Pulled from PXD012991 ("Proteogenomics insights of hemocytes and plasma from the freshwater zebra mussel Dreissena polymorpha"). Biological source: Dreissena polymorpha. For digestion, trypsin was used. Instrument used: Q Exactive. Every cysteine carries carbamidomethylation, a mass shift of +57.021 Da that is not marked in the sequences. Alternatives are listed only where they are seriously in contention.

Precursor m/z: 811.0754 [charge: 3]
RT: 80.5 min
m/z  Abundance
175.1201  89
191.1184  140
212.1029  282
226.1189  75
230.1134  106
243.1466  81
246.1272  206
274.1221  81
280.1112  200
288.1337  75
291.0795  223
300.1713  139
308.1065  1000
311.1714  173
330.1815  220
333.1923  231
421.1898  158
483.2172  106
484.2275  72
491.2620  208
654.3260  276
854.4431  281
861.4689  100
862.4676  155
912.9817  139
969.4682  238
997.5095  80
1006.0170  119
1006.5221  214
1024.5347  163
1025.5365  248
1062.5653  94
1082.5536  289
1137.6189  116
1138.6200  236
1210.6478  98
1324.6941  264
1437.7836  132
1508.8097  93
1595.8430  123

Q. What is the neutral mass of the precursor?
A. 2430.204 Da, where the mass equals 3 times (m/z − 1.00728).

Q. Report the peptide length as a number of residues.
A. Length: 20 residues.

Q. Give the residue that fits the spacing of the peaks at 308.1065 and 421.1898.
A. A gap of 113.0833 fits leucine or isoleucine (L/I), residue mass 113.0841.

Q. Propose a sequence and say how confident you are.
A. FCIWTQSAINKLDSIYGTWK
Estimated confidence: confident
Other contenders: none

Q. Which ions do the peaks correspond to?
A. 212.1029 int TQ-H2O | 230.1134 int TQ | 243.1466 int NK | 246.1272 int CI-CO | 274.1221 int CI | 280.1112 a2 | 288.1337 int WT | 300.1713 int IW | 308.1065 b2 | 333.1923 y2 | 421.1898 b3 | 491.2620 y4 | 654.3260 y5 | 854.4431 y7 | 912.9817 y16²⁺ | 969.4682 y8 | 997.5095 y17-NH3²⁺ | 1006.0170 y17²⁺ | 1006.5221 y17²⁺ M+1 | 1062.5653 y18²⁺ | 1082.5536 y9 | 1210.6478 y10 | 1324.6941 y11 | 1437.7836 y12 | 1508.8097 y13 | 1595.8430 y14

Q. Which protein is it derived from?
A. Large ribosomal subunit protein uL4 C-terminal domain-containing protein (DPMN_106586, A0A9D4QJX5), residues 247 to 266.